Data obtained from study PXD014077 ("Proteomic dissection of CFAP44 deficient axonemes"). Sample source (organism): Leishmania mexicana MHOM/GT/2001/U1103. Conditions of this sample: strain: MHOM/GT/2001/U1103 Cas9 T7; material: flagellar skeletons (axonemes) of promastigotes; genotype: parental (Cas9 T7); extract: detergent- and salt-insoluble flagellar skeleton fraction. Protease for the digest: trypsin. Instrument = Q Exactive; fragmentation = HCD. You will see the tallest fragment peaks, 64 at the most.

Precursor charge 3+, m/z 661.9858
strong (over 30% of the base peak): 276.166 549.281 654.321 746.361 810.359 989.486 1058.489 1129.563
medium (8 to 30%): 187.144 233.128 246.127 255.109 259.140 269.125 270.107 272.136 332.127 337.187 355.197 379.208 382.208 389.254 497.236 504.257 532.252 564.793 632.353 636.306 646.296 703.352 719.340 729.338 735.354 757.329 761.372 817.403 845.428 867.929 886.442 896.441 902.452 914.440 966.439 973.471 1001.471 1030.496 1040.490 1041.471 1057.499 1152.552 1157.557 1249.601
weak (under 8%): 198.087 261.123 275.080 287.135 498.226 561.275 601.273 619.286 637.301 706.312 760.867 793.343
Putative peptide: QGTLDRPYSGVM[Oxidation]NC[Carbamidomethyl]LTR [probable]
Modified residues: oxidation on M12 and carbamidomethylation on C14 | Chemical formula: C81H134N26O28S2 | Theoretical neutral mass: 1982.9302 Da | Explained intensity: 66% | Bond coverage: 7 of 16 | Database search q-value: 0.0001 | Measured neutral mass: 1982.936 Da | Residues the ladder does not order: Q1-T3, L4-D5, R6-S9, G10-V11, M12-N13, T16-R17
Peak annotations: int PY-CO at 233.128, a(3)+ at 259.140, int PY at 261.123, b(3)-H2O+ at 269.125, b(3)-NH3+ at 270.107, int DR at 272.136, int NC[Carbamidomethyl] at 275.080, y(2)+ at 276.166, b(3)+ at 287.135, b(4)-H2O+ at 382.208, y(3)+ at 389.254, b(5)-H2O+ at 497.236, int RPYS at 504.257, y(4)-NH3+ at 532.252, y(4)+ at 549.281, y(5)-NH3+ at 646.296, b(6)-NH3+ at 654.321, y(12)-CH4SO++ at 703.352, y(12)++ at 735.354, y(6)-CH4SO+ at 746.361, y(6)+ at 810.359, y(7)-CH4SO+ at 845.428, y(8)-CH4SO+ at 902.452, b(8)-NH3+ at 914.440, y(8)+ at 966.439, y(9)-CH4SO+ at 989.486, b(9)-NH3+ at 1001.471, b(10)-H2O+ at 1057.499, b(10)-NH3+ at 1058.489, y(10)-CH4SO+ at 1152.552, b(11)-NH3+ at 1157.557, y(11)-CH4SO+ at 1249.601